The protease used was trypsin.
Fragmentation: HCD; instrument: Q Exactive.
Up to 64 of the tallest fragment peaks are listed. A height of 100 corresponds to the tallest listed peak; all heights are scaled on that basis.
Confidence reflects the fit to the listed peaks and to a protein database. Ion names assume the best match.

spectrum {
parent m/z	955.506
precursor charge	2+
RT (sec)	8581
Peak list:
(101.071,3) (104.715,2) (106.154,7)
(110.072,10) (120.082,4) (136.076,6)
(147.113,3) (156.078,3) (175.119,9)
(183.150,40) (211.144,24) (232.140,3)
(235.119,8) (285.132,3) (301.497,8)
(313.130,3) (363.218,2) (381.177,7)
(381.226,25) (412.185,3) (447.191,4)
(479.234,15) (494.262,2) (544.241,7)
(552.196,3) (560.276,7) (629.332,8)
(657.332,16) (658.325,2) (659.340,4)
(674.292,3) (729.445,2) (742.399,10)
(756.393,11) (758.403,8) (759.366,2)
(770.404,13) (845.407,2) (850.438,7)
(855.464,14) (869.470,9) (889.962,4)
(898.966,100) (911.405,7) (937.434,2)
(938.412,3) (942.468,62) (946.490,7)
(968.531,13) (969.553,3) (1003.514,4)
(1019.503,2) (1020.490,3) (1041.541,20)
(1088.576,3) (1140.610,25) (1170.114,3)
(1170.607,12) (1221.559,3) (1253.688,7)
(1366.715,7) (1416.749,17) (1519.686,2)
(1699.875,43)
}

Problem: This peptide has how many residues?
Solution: Residues: 17.

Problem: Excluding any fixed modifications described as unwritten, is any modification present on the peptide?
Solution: Modifications to report: none.

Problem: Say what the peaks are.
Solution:
147.11	y1 +K
381.23	y3 +PH
845.41	y7
942.47	y8 +P
1041.54	y9 +V
1140.61	y10 +V
1416.75	y12 +YI
1699.88	y15 +PGE
850.44	y15 2+
898.97	y16 2+ +P
211.14	b2 +LP
494.26	b5 +PGE
657.33	b6 +Y
770.40	b7 +I
869.47	b8 +V
1253.69	b12
889.96	y16-H2O 2+
183.15	a2
629.33	a6
946.49	parent-H2O 2+
235.12	int(PH)
381.18	int(PPGE)
447.19	int(PGEY)
544.24	int(PPGEY)
560.28	int(PGEYI)
659.34	int(PGEYIV)
110.07	imm. H
120.08	imm. F
136.08	imm. Y

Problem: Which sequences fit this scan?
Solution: LPPGEYIVVPSTFEPHK, strong, 95%